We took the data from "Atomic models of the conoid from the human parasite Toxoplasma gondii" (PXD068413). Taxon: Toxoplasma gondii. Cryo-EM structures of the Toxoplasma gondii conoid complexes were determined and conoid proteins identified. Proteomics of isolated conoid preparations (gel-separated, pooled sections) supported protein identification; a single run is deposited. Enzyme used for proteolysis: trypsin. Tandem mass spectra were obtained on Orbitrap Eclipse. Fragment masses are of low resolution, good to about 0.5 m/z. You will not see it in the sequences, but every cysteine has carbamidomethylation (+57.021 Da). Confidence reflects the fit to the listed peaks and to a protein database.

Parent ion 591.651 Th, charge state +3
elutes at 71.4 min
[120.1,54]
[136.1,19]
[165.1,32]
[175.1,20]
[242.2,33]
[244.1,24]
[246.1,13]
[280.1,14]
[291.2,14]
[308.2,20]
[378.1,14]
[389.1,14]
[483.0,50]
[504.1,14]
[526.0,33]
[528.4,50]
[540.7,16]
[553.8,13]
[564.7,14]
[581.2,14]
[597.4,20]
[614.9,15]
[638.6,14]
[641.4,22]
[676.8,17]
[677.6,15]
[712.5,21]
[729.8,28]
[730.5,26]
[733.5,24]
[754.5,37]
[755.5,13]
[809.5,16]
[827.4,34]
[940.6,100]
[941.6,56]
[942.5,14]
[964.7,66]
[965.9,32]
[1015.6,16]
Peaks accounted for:
175.1: y1
528.4: y4
641.4: y5
754.5: y6
378.1: y6^2
964.7: y8
483.0: y8^2
676.8: y12^2
733.5: y13^2
308.2: b2
280.1: a2
120.1: imm F
755.5: y6 iso1
965.9: y8 iso1
Match: FCLDDSAPLILQKPR (99%)
Modified residues: only the fixed ones; Monoisotopic mass: 1771.9291 Da; Share of listed intensity explained: 41%; Protein match: Uncharacterized protein (TGME49_217688, S8FZU9); Measured neutral mass: 1771.931 Da; Residues whose order the peaks leave open: F1-C2, D4-A7, P8-L9, Q12-P14